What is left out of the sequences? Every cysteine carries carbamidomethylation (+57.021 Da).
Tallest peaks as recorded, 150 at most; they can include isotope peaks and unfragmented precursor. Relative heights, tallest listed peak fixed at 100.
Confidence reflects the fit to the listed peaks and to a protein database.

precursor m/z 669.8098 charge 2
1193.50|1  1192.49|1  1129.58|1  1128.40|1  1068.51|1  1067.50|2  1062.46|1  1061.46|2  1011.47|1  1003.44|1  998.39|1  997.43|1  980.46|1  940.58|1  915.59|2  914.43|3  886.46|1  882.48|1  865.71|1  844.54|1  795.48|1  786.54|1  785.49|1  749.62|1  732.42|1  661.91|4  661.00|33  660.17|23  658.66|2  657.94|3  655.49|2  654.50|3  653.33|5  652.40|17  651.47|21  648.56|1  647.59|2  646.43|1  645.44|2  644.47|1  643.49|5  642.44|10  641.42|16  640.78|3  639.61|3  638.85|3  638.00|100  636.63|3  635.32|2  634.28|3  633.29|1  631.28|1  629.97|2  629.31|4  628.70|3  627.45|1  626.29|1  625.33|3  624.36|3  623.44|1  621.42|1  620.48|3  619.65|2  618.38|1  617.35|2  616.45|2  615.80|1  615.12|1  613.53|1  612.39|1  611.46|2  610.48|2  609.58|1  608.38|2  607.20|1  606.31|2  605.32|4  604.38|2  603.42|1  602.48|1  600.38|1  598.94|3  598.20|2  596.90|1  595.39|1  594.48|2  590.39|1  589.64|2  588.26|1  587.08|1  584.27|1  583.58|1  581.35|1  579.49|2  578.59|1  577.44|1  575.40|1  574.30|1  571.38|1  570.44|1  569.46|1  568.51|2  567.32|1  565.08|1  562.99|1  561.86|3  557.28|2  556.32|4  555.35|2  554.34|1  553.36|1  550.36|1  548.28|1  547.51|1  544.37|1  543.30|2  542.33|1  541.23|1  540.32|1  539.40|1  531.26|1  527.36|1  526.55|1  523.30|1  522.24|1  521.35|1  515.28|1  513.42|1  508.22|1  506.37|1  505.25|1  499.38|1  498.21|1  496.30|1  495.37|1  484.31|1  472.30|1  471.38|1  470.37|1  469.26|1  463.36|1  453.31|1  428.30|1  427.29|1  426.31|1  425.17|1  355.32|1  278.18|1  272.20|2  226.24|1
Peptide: RDGTLQNEM(ox)MK
Est. probability: 0.95
Mods: oxidation on M9 | Calculated monoisotopic mass: 1337.6068 Da | Precursor error: -1.3 ppm | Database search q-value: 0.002 | Protein: Alpha-actinin, sarcomeric (CGI_10003110, K1RH58) | Organism: Magallana gigas | Stretches of unproven order: R1-E8, M9-K11
Peak labels: [(651.47, "y(5)-NH3"), (661.00, "prec-H2O^2"), (914.43, "b(8)"), (915.59, "b(8) iso1")]

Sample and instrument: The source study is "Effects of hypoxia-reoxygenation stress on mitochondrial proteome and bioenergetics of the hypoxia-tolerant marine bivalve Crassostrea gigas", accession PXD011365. This sample is of Magallana gigas origin. The sample: material: gill mitochondria; extract: phosphoprotein-enriched mitochondrial proteins. The sample was digested using trypsin. Fragment tolerance: 0.5 m/z.